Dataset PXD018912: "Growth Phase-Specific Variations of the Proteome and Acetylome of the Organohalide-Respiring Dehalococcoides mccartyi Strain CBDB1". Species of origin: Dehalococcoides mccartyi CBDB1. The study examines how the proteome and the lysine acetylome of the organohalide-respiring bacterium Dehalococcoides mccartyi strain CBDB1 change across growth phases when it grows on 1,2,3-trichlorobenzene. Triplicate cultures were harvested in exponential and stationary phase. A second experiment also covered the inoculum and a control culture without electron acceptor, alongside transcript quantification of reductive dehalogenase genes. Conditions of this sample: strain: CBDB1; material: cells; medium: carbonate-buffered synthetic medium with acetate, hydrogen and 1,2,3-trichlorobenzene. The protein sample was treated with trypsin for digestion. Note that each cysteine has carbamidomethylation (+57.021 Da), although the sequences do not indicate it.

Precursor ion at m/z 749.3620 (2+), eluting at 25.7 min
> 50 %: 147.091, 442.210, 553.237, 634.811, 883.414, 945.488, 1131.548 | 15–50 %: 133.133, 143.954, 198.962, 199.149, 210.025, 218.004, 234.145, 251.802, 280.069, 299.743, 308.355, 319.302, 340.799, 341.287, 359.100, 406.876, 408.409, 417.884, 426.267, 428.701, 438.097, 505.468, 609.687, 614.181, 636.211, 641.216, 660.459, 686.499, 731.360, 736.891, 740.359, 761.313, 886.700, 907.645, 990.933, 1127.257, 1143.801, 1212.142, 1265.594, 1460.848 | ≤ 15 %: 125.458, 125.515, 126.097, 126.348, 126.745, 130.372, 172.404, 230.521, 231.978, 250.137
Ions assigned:
234.15 → y2
945.49 → y9
1131.55 → y11
634.81 → y12^2
553.24 → b6
740.36 → p-18^2
Match: ASAHGEPLGTDEVSK (good)
Chemical formula: C62H100N18O25 | Error: -0.8 ppm | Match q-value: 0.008 | Taxon: Dehalococcoides mccartyi